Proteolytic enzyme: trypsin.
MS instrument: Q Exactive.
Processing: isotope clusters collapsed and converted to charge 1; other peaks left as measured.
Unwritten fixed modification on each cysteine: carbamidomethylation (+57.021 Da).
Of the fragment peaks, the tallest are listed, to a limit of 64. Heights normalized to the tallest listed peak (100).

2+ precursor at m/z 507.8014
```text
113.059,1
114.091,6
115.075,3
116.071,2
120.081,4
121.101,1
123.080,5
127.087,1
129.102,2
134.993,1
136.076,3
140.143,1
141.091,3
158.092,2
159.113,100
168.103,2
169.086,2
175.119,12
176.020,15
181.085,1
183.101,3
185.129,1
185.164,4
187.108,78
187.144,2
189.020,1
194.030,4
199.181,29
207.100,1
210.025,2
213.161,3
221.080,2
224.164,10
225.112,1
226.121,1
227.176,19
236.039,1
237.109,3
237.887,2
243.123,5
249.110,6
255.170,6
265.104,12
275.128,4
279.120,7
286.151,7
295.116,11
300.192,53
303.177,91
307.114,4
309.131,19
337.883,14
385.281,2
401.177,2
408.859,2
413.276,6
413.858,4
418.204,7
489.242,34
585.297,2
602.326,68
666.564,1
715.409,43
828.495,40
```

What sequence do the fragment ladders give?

With m/z 507.8014 and charge 2+, the precursor has a neutral mass of 1013.588 Da.

The y series goes from the C-terminus, and its starting value is water plus a proton (19.018):
y1 175.119: +156.101 = R
y2 303.177: +128.058 = Q
y3 418.204: +115.027 = D
y4 489.242: +71.038 = A
y5 602.326: +113.084 = L/I
y6 715.409: +113.083 = L/I
y7 828.495: +113.086 = L/I
How far from the last y ion to MH+? 186.10 = perhaps S + V (order unknown)

b fragments, read from the N-terminus, starting with one proton (1.007):
b2 187.108: +186.101 = perhaps S + V (order unknown)
b3 300.192: +113.084 = L/I
b4 413.276: +113.084 = L/I

Together the steps give <186.101>LLLADQR, with each open stretch written as its mass. Read L as L or I.

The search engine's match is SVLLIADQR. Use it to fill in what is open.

Gap 186.101 -> SV (186.100)
Total: 1013.587 Da calculated, 1013.588 Da from the precursor.

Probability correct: 99%
Peak labels:
* 175.119 = y1
* 303.177 = y2
* 418.204 = y3
* 489.242 = y4
* 602.326 = y5
* 715.409 = y6
* 828.495 = y7
* 187.108 = b2
* 300.192 = b3
* 413.276 = b4
* 158.092 = y1-NH3
* 286.151 = y2-NH3
* 401.177 = y3-NH3
* 585.297 = y5-NH3
* 159.113 = a2
* 385.281 = a4
* 185.129 = IA internal
* 185.164 = VL-CO internal
* 199.181 = LL-CO internal
* 213.161 = VL internal
* 227.176 = LL internal